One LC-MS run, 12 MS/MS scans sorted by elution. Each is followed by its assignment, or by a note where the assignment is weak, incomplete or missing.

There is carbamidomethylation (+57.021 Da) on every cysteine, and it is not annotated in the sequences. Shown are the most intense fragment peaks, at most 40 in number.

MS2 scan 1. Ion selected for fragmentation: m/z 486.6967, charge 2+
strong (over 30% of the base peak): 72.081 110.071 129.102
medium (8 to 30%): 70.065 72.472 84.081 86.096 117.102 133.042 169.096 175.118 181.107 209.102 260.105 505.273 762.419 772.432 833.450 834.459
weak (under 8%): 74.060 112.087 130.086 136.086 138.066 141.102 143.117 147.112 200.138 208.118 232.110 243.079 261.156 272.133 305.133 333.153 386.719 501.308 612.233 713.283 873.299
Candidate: VCTSCW[Dioxidation]K
Confidence: 50%
Labelled peaks: imm V = 72.081, y1-H2O = 129.102, imm K-NH3 = 84.081, imm C(cam) = 133.042, b2 = 260.105, y1 = 147.112, y1-NH3 = 130.086, y5 = 713.283, y4 = 612.233, imm T = 74.060, a3 = 333.153, a2 = 232.110

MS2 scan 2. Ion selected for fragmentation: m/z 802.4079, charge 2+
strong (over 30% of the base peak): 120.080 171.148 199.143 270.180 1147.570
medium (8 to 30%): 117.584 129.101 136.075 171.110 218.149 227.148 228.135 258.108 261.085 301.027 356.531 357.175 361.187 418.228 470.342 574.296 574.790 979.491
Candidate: VVAADPASGNFGVAEAK picked at isotope +1
Confidence: 90%
Labelled peaks: b2 = 199.143, a2 = 171.148, y12 = 1147.570, b3 = 270.180, imm F = 120.080, y1-H2O = 129.101, AAD internal = 258.108, VAAD internal = 357.175, y4 = 418.228, y2 = 218.149, VA internal = 171.110, GVA internal = 228.135

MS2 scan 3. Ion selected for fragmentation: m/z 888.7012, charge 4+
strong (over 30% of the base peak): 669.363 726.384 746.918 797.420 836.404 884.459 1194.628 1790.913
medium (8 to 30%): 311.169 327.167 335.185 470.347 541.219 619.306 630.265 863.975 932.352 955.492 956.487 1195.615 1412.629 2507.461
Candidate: AATDAEAPAQRPVQSPLSPQTPAAPAAASAGPPAASAR picked at isotope +2
Confidence: 55%
Labelled peaks: y8 = 726.384, y7 = 669.363, y10 = 884.459, y9 = 797.420, y14 = 1194.628, b18 = 1790.913, y7(2+) = 335.185, y11 = 955.492, AAPA internal = 311.169, b6-H2O = 541.219, PQT internal = 327.167, b7 = 630.265

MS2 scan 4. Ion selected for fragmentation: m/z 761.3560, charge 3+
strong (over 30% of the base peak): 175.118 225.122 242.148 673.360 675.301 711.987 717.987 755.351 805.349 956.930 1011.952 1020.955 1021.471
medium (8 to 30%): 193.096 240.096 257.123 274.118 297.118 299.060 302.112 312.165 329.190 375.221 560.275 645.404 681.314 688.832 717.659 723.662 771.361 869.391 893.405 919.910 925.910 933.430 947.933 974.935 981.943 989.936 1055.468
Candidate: LQQGASGSSLGVGTGVGDISGSPGR with a calcium ion in place of two protons (+37.947 Da); the site is not settled
Confidence: 40%
Labelled peaks: y7 = 673.360, b2 = 242.148, b2-NH3 = 225.122, y1 = 175.118, y23(2+) = 1020.955, y23-H2O(2+) = 1011.952, y22(2+) = 956.930, parent-H2O(3+) = 755.351, y22-H2O(2+) = 947.933, y6 = 560.275, y21-NH3(2+) = 919.910, y24(3+) = 723.662, y3-NH3 = 312.165, QQ internal = 257.123, y3 = 329.190

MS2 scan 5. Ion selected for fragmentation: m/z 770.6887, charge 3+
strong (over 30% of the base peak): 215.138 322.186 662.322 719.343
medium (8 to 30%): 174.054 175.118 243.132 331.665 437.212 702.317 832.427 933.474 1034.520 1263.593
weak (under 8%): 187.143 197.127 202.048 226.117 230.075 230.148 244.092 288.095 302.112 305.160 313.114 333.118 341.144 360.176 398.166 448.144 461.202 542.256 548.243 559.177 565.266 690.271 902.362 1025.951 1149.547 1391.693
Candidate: LEW[Dioxidation]NDQTKNDTTIGPQDFR
Confidence: 90%
Labelled peaks: y6 = 719.343, y2 = 322.186, y5 = 662.322, a2 = 215.138, y7 = 832.427, b2 = 243.132, y8 = 933.474, y9 = 1034.520, y5(2+) = 331.665, y1 = 175.118, y11 = 1263.593, y6-NH3 = 702.317, y3 = 437.212, y10 = 1149.547, b3 = 461.202, y4 = 565.266, ND internal = 230.075, PQD internal = 341.144, GPQD internal = 398.166, y6(2+) = 360.176, TK internal = 230.148, W[Dioxidation]ND internal = 448.144, W[Dioxidation]N internal = 333.118, y17-NH3(2+) = 1025.951, b5 = 690.271, y4-NH3 = 548.243, PQ internal = 226.117, DQ internal = 244.092, y12 = 1391.693, y2-NH3 = 305.160

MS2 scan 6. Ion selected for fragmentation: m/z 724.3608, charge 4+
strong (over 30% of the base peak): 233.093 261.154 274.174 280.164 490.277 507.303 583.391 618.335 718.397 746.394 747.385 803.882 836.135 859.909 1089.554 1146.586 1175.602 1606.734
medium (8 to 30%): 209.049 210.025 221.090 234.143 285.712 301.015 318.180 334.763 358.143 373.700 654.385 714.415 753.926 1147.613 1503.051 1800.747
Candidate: RLGYQQPVTMISADDAGPYDRPNISK picked at isotope +2
Confidence: 90%
Labelled peaks: b6 = 746.394, y10 = 1146.586, y16(2+) = 859.909, a6 = 718.397, b5 = 618.335, b4 = 490.277, y9 = 1089.554, y6 = 714.415, b6(2+) = 373.700, y2 = 234.143

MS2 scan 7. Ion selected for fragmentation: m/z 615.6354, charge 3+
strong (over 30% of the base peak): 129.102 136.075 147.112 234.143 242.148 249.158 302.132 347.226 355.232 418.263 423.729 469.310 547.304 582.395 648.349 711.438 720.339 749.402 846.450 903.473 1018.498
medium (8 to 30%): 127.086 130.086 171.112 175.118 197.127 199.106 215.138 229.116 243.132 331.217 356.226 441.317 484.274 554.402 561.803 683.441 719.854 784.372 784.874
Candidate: LYESGGDYGLVPFDRR picked at isotope +1
Confidence: 80%
Labelled peaks: imm Y = 136.075, a2 = 249.158, y1 = 175.118, y9(2+) = 561.803, y2 = 331.217, y13(2+) = 719.854, y14(2+) 13C = 784.874, y14(2+) = 784.372

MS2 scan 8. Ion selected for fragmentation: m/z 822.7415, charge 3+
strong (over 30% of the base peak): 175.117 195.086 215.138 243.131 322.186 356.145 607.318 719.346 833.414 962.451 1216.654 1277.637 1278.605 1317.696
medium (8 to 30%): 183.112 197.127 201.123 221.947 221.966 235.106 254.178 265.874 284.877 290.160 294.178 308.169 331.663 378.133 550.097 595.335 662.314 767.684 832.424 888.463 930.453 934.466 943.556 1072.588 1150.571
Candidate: HGIAVEPEEWTGSESLRPLTEK picked at isotope +1
Confidence: 90%
Labelled peaks: b6 = 607.318, b2 = 195.086, b9 = 962.451, EPE internal = 356.145, y12 = 1317.696, b8 = 833.414, y11 = 1216.654, b3 = 308.169, y9 = 1072.588, a9 = 934.466, y8 = 943.556, b3-H2O = 290.160, y5(2+) = 294.178

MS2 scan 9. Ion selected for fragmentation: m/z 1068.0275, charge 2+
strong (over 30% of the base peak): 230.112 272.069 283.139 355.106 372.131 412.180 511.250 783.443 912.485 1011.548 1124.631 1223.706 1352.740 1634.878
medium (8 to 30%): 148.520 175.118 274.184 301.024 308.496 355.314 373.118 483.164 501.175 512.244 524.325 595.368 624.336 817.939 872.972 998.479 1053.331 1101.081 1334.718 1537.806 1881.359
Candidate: CQ[Ammonia-loss]TQPGQEVIVESTAHIVR
Confidence: 75%
Labelled peaks: PGQE internal = 412.180, y15 = 1634.878, y9 = 1011.548, y10 = 1124.631, QPG internal = 283.139, y12 = 1352.740, b2 = 272.069, PGQEV internal = 511.250, y8 = 912.485, y11 = 1223.706, TQ internal = 230.112, b3-H2O = 355.106, y7 = 783.443, y15(2+) = 817.939, b3 = 373.118, y1 = 175.118, y4 = 524.325, y14 = 1537.806, b4-H2O = 483.164, y2 = 274.184, y5 = 595.368, y12-H2O = 1334.718, b4 = 501.175, y16-H2O(2+) = 872.972

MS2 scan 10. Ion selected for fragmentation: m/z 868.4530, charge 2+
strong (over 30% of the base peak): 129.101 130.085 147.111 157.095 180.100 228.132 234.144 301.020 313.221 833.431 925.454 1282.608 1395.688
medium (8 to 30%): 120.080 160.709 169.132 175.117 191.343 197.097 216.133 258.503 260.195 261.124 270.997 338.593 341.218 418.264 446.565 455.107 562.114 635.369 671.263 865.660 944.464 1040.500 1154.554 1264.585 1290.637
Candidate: VGALLELDGPTTEALSK with a sodium ion in place of a proton (+21.982 Da); the site is not settled
Confidence: 90%
Labelled peaks: b3 = 228.132, y2 = 234.144, a2 = 129.101, y1 = 147.111, b2 = 157.095, y9 = 925.454, y1-NH3 = 130.085, y12 = 1282.608, y13 = 1395.688, a4 = 313.221, y2-H2O = 216.133, b4 = 341.218, y4 = 418.264, y12-H2O = 1264.585

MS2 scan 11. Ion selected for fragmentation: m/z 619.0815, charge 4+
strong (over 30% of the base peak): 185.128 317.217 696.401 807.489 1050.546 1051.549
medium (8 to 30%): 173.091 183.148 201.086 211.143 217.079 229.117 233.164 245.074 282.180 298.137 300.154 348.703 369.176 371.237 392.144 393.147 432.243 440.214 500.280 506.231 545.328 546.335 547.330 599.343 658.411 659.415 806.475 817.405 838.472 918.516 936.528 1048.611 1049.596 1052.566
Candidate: FLGVAAEEPAPAEAAPLAAPVEPVR picked at isotope +1
Confidence: 90%
Labelled peaks: y6 = 696.401, y3 = 371.237, y10 = 1048.611, y6(2+) = 348.703, a2 = 233.164, y4 = 500.280, y8 = 838.472, y5 = 599.343, b8 = 817.405

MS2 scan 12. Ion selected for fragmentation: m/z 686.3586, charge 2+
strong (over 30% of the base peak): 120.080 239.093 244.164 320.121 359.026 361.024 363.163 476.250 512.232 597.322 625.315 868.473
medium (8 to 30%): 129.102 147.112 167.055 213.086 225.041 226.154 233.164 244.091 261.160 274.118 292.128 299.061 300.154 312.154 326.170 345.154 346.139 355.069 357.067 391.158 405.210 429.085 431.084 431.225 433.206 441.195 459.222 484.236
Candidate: AN[Deamidated]GFLPDLDAIPK
Confidence: 85%
Labelled peaks: PDLDA internal = 512.232, imm F = 120.080, y2 = 244.164, N[Deamidated]GF internal = 320.121, a4 = 363.163, PDLDAI internal = 625.315, y8 = 868.473, LPD internal = 326.170, PDLD internal = 441.195, y1 = 147.112, LDA internal = 300.154, y1-H2O = 129.102, b4 = 391.158, y2-H2O = 226.154, b3 = 244.091, N[Deamidated]GFL internal = 433.206

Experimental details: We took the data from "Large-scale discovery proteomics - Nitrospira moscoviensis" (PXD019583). The material is from Nitrospira moscoviensis. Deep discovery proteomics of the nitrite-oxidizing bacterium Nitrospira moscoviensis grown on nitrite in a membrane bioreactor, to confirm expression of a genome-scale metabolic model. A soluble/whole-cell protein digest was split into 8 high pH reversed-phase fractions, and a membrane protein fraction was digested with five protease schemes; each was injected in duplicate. Peptides were generated by digestion with trypsin. Recorded on Q Exactive.